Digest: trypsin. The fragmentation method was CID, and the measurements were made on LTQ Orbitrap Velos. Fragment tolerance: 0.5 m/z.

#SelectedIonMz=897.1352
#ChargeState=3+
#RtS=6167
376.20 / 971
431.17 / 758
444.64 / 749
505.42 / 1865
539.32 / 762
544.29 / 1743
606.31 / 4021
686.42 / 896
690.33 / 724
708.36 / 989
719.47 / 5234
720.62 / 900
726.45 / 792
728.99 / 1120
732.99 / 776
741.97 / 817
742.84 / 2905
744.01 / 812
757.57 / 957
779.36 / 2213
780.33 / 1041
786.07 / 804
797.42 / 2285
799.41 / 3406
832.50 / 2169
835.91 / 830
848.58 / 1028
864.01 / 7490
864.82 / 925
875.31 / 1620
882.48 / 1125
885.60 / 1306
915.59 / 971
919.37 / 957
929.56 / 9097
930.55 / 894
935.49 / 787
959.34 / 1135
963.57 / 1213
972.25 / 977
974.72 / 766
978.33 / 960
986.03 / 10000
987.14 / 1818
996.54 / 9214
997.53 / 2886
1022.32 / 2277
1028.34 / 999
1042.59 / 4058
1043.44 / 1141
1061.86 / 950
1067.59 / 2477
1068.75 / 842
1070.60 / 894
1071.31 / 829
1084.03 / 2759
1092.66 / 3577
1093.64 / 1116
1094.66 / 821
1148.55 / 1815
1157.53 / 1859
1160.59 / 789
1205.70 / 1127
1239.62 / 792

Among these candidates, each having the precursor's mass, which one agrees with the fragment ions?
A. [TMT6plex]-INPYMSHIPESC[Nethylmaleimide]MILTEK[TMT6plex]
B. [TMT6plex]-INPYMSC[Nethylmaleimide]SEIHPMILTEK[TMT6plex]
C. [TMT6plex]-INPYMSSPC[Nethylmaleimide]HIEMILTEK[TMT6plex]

C.

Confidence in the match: 99%
Assignments:
y1: 376.20
y2: 505.42
y3: 606.31
y4: 719.47
y4 M+1: 720.62
b10++: 742.84
y10++: 786.07
b11++: 799.41
y5: 832.50
b5: 848.58
b12++: 864.01
b13++: 929.56
b6: 935.49
y6: 963.57
b14++: 986.03
b15++: 1042.59
b16-H2O++: 1084.03
y7: 1092.66
y7 M+1: 1093.64
b17-H2O++: 1148.55
b17++: 1157.53
y8: 1205.70